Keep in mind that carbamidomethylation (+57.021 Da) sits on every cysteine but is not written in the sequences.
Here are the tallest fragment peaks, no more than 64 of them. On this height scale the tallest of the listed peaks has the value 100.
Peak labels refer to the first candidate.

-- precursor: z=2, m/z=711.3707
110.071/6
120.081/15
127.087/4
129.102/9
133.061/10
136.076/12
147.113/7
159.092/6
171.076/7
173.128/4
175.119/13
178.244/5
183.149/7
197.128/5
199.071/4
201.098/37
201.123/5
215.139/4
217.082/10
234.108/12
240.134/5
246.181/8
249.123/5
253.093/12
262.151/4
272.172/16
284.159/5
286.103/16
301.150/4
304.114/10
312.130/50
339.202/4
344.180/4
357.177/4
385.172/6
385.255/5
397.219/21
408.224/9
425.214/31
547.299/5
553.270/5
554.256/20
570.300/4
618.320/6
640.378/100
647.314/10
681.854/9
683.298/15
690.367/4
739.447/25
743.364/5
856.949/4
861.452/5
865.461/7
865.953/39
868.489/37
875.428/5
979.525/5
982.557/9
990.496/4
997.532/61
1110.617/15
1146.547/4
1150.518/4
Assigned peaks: y1 +R = 175.119, y2 +D(na) = 312.130, y3 +L = 425.214, y4 +E = 554.256, y5 +E = 683.298, b6 = 739.447, b7 +E = 868.489, b8 +E = 997.532, b9 +L = 1110.617, b8-H2O = 979.525, b9-NH3²⁺ = 547.299
Rank 1: RIQLVEEELDR with a sodium ion in place of a proton (+21.982 Da); the site is not settled (85%)
Precursor neutral mass: 1420.727 Da

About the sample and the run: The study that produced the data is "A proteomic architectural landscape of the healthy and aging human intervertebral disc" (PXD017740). This one is from Homo sapiens. Sample conditions: material: intervertebral disc; extract: 4M guanidine hydrochloride extract, tryptic peptides; fraction: high pH reversed-phase fraction 2. The enzyme used for digestion was trypsin. How were the spectra acquired? On Orbitrap Fusion Lumos, using HCD.